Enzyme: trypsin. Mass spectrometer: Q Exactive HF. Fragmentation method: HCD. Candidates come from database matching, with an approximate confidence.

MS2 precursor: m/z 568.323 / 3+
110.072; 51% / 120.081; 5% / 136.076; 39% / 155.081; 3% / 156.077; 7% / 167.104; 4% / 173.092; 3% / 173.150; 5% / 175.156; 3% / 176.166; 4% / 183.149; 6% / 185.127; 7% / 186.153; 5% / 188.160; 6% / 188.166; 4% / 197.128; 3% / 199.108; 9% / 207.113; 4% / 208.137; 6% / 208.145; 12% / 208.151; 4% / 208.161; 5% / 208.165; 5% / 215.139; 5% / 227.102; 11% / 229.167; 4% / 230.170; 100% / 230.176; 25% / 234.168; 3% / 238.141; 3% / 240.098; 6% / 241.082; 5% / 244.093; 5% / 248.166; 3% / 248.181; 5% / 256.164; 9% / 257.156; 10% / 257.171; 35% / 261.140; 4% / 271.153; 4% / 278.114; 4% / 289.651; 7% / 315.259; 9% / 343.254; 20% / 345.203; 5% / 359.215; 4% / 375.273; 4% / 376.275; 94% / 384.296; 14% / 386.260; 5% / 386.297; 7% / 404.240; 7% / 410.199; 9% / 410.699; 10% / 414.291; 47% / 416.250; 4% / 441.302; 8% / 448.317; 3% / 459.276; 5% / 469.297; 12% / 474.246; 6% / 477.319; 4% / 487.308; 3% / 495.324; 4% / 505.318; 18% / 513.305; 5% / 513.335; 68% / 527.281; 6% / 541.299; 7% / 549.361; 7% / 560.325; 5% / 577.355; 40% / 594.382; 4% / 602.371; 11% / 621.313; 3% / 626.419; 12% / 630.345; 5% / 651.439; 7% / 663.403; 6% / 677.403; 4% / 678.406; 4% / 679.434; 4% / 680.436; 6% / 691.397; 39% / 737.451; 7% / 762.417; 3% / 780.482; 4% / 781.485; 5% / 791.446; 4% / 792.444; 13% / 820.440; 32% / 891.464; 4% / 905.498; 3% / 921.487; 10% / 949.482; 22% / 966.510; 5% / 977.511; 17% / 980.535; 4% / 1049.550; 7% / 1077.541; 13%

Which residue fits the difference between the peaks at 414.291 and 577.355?
The interval measures 163.064 and matches tyrosine (Y), residue mass 163.063.

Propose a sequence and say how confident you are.
1. [TMT6plex]-LAYNEEQIHK[TMT6plex] [99%]

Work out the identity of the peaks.
376.28 y1 +K[TMT6plex], 513.34 y2 +H, 257.17 y2 2+, 626.42 y3 +I, 343.25 b1 +[TMT6plex]-L, 414.29 b2 +A, 577.36 b3 +Y, 691.40 b4 +N, 820.44 b5 +E, 949.48 b6 +E, 1077.54 b7 +Q, 495.32 y2-H2O, 737.45 y4-NH3, 315.26 a1, 386.30 a2, 549.36 a3, 663.40 a4, 792.44 a5, 921.49 a6, 1049.55 a7, 244.09 int NE, 278.11 int YN, 110.07 imm(H), 136.08 imm(Y), 230.17 whole tag

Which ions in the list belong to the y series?
y1, y2 and y3.

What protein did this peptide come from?
Serine/threonine-protein kinase TBK1 (TBK1, Q9UHD2), residues 575 to 584.